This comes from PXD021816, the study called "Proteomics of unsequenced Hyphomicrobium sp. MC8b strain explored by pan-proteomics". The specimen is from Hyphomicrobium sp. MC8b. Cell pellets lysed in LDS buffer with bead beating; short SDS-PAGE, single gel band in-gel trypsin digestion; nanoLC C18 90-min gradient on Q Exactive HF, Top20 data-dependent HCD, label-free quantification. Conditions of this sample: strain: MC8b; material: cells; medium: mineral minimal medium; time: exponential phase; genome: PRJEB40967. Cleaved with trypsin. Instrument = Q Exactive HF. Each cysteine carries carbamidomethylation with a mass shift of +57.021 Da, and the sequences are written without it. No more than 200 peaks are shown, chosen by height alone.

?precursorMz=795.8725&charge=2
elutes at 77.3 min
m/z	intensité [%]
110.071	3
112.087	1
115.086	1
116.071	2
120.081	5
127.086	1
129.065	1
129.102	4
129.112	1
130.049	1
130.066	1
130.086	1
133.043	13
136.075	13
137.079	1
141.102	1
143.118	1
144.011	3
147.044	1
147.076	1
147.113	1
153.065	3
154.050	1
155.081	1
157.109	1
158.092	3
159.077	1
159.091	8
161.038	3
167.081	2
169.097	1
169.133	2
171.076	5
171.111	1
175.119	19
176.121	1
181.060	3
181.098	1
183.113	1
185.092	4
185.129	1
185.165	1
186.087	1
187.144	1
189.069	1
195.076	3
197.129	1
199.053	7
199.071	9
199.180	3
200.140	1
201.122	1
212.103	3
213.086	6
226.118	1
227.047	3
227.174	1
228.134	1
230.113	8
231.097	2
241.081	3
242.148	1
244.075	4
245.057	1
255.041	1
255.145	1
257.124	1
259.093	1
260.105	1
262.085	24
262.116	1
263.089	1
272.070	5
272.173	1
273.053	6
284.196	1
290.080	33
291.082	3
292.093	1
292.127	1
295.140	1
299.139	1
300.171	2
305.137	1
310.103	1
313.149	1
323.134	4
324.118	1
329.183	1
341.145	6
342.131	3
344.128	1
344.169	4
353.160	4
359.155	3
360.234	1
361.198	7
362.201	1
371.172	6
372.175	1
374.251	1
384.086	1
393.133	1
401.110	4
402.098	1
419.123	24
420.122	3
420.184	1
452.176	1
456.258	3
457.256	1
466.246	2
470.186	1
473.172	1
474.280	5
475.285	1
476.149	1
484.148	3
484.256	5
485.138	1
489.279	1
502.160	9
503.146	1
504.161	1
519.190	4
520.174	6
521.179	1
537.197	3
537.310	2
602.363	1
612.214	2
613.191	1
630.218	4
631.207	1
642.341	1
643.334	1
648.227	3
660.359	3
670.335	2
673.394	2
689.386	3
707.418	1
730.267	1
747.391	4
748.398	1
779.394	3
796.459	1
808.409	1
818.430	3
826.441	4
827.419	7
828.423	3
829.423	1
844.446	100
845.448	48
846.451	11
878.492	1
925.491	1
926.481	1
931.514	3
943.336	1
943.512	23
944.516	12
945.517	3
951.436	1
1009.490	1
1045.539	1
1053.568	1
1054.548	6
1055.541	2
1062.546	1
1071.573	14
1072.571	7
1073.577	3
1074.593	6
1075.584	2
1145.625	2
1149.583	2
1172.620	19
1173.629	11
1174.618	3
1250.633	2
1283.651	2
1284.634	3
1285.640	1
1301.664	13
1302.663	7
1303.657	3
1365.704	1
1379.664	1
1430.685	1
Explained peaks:
175.12 y1 +R
361.20 y2 +W
474.28 y3 +L
660.36 y4 +W
747.39 y5 +S
844.45 y6 +P
943.51 y7 +V
1071.57 y8 +Q
1172.62 y9 +T
1301.66 y10 +E
290.08 b2 +CE
419.12 b3 +E
520.17 b4 +T
648.23 b5 +Q
157.11 y1-H2O
158.09 y1-NH3
344.17 y2-NH3
457.26 y3-NH3
643.33 y4-NH3
826.44 y6-H2O
827.42 y6-NH3
926.48 y7-NH3
1053.57 y8-H2O
1054.55 y8-NH3
1283.65 y10-H2O
1284.63 y10-NH3
272.07 b2-H2O
401.11 b3-H2O
502.16 b4-H2O
630.22 b5-H2O
631.21 b5-NH3
730.27 b6-NH3
133.04 a1
262.09 a2
167.08 internal PS-H2O
169.13 internal VP-CO
185.09 internal PS
197.13 internal VP
200.14 internal QV-CO
212.10 internal TQ-H2O
213.09 internal ET-H2O
228.13 internal QV
230.11 internal TQ
231.10 internal ET
241.08 internal EE-H2O
259.09 internal EE
272.17 internal WL-CO
300.17 internal WL
329.18 internal TQV
341.15 internal ETQ-H2O
353.16 internal PSW-H2O
359.16 internal ETQ
371.17 internal PSW
484.26 internal PSWL
670.34 internal PSWLW
112.09 imm. R-NH3
129.11 imm. R
159.09 imm. W
176.12 y1 13C
263.09 a2 13C
291.08 b2 13C
362.20 y2 13C
372.18 internal PSW 13C
420.12 b3 13C
475.29 y3 13C
521.18 b4 13C
748.40 y5 13C
828.42 y6-NH3 13C
829.42 y6-NH3 13C2
845.45 y6 13C
846.45 y6 13C2
944.52 y7 13C
945.52 y7 13C2
1072.57 y8 13C
1073.58 y8 13C2
1173.63 y9 13C
1285.64 y10-NH3 13C
1302.66 y10 13C
1303.66 y10 13C2
Best candidate: CEETQVPSWLWR, near certain, 99%
Modifications: only the fixed ones
Mass error: +0.5 ppm
Share of listed intensity explained: 73%
Bond coverage: 10 of 11
Precursor neutral mass: 1589.730 Da